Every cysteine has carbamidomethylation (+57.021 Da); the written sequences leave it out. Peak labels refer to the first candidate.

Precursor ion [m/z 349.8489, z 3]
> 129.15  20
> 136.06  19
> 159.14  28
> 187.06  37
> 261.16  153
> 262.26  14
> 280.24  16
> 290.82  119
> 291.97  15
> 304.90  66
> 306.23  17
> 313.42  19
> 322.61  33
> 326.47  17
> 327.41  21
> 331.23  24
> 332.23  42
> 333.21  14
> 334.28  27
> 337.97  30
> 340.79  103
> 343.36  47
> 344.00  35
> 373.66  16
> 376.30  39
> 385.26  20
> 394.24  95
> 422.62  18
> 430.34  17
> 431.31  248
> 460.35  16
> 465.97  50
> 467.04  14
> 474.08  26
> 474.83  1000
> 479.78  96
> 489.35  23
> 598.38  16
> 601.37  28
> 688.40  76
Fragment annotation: 159.14: a2, 187.06: b2, 261.16: y2, 344.00: prec-H2O^3, 376.30: y3, 385.26: b7-H2O^2, 394.24: b7^2, 431.31: y7^2, 474.83: y8^2, 489.35: y4
Plausible peptides:
1) VSDKEIDNK [0.99]
Chemical formula: C43H74N12O18
Mass error: +0.4 ppm
Order taken from the database: D3-E5, N8-K9

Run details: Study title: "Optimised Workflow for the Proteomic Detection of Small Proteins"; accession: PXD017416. The specimen is from Bacillus subtilis subsp. subtilis str. 168. Recorded for this sample: strain: 168 trp+; material: cells; extract: trypsin digest; method: LTQ Orbitrap Elite, CID. Enzymatic digestion was performed using trypsin. Method used for fragmentation: CID. Fragment masses are of low resolution, good to about 0.5 m/z.